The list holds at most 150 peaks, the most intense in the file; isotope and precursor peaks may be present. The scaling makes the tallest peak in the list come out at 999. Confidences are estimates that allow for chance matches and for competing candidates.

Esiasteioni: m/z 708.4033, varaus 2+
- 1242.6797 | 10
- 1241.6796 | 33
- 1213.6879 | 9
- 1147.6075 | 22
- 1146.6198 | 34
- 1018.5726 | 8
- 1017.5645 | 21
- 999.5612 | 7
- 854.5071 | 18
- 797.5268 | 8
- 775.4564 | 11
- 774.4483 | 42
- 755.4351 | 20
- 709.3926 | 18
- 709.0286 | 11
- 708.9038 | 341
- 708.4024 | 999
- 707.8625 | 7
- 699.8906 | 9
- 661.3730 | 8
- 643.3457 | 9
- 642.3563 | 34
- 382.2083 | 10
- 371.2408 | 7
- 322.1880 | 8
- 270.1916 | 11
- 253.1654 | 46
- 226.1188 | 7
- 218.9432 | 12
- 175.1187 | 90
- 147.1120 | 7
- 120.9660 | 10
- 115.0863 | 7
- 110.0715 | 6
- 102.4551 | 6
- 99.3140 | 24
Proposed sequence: LREYVLPQLER (confidence 99%)
Modifications: none; Matched intensity: 92%; Cleavages seen: 7 of 10; Protein: N-terminal acetyltransferase A complex subunit NAT1 (NAT1, P12945); Protein positions: 329-339; Taxon: Saccharomyces cerevisiae; Observed mass: 1414.792 Da; Order taken from the database: L1-R2, P7-Q8, L9-E10
Assignments: 175.1187 y(1); 226.1188 int. PQ; 253.1654 b(2)-NH3; 270.1916 b(2); 371.2408 a(3); 382.2083 b(3)-NH3; 642.3563 y(5); 661.3730 b(5); 699.8906 precursor-NH3²⁺; 708.4024 precursor²⁺; 708.9038 precursor²⁺ isotope; 755.4351 y(6); 774.4483 b(6); 775.4564 b(6) isotope; 854.5071 y(7); 999.5612 b(8); 1017.5645 y(8); 1018.5726 y(8) isotope; 1146.6198 y(9); 1213.6879 a(10); 1241.6796 b(10); 1242.6797 b(10) isotope

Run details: Material from Saccharomyces cerevisiae was analysed. IgG affinity purification of protein A-tagged NAT subunits with ribosomes; overnight trypsin digestion; nanoLC C18 50 cm column, 98 min gradient; Q Exactive Plus, positive mode, Top20 data-dependent HCD. The sample: strain: BY4741; material: cells; genotype: ARD1-protein A tagged; treatment: bait Ard1p (NatA); extract: IgG affinity purification of translating ribosomes (sel-TRAP). The proteins were cleaved with trypsin. How were the ions fragmented? By HCD.